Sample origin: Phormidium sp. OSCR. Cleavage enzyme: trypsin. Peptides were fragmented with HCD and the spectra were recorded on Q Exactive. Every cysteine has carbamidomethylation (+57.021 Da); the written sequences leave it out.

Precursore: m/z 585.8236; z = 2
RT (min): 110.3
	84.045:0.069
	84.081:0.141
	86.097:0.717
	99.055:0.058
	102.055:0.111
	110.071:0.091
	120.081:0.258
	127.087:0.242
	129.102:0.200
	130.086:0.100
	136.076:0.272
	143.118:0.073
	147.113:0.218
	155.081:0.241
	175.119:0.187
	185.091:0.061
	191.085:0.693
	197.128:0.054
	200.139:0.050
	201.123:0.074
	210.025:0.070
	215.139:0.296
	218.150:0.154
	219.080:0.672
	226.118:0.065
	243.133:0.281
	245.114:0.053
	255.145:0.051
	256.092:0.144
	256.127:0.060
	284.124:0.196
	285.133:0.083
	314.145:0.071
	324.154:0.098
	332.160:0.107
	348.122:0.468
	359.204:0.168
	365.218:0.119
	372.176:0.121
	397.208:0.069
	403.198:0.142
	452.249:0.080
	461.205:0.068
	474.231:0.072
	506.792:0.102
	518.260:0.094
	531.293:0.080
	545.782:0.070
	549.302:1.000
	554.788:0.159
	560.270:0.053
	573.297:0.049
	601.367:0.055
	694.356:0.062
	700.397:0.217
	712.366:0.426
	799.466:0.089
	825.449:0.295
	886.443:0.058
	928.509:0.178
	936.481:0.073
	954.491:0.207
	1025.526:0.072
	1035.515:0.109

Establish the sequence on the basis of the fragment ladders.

The precursor at m/z 585.8236, charge 2+, has a neutral mass of 1169.633 Da.

The y ions, taken from the C-terminus, build up from water plus a proton (19.018):
y1 175.119: +156.101 = R
y3 359.204: +184.085 = tentatively P + S, order unknown
y4 474.231: +115.027 = D
y6 700.397: +226.166 = tentatively L/I + L/I
y7 799.466: +99.069 = V
y8 928.509: +129.043 = E
Delta mass, final y ion to intact peptide (MH+): 242.13 = tentatively E + L/I, or K + N, order unknown

From a start of one proton (1.007), the b ions read from the N-terminal end:
b2 243.133: +242.126 = tentatively E + L/I, or K + N, order unknown
b3 372.176: +129.043 = E

Partial sequence: (242.126 Da)EV(226.166 Da)D(184.085 Da)R.

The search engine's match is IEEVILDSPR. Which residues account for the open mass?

The gap of 242.126 is IE, calculated 242.127.
The gap of 226.166 is IL, calculated 226.168.
The gap of 184.085 is SP, calculated 184.085.
Calculated mass 1169.629 Da; observed 1169.633 Da.

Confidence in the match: high
Fragment ions:
84.05 → imm E-H2O
86.10 → imm L/I
102.06 → imm E
175.12 → y1
215.14 → a2
243.13 → b2
255.15 → y2-NH3
359.20 → y3
372.18 → b3
474.23 → y4
700.40 → y6
799.47 → y7
928.51 → y8
Probably co-isolated: M(+15.99)AELYPSFAK/2 at m/z 586.79, with y1 147.11, y2 218.15, b2 219.08, b3 348.12, y3 365.22, y4 452.25, b4 461.21, y5 549.30, y6 712.37, y7 825.45, y8 954.49, y9 1025.53